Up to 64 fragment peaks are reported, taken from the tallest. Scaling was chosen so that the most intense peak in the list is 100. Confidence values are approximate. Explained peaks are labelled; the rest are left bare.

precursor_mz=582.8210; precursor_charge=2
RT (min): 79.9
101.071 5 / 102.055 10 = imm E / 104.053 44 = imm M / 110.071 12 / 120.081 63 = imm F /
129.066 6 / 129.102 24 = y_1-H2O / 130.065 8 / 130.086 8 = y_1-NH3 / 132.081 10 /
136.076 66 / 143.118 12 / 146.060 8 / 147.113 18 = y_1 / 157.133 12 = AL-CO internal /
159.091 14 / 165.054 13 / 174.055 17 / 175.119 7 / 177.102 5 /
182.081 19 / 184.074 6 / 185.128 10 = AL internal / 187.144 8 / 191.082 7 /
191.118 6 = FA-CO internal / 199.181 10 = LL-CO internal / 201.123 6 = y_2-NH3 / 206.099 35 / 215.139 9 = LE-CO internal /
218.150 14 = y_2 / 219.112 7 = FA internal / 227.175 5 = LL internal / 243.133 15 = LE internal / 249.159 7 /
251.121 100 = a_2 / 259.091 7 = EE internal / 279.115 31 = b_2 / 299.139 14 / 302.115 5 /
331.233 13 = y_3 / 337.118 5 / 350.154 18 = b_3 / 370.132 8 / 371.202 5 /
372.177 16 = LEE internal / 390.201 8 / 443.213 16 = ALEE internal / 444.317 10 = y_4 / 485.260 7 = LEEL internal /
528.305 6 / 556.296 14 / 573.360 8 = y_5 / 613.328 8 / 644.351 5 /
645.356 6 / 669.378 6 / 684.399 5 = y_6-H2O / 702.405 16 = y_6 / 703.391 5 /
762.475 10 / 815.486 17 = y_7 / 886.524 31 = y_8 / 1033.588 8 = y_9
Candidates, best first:
  MFALEELLAK	0.99
Error: +1.2 ppm
Explained intensity: 60%
Source protein: GH07821p (mRpS22, Q9VAY9)
Position in protein: 182-191
Organism: Drosophila melanogaster
Precursor neutral mass: 1163.627 Da
Residues whose order the peaks leave open: none

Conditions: The sample originates from Drosophila melanogaster. Protease: trypsin. Acquired on Q Exactive with HCD.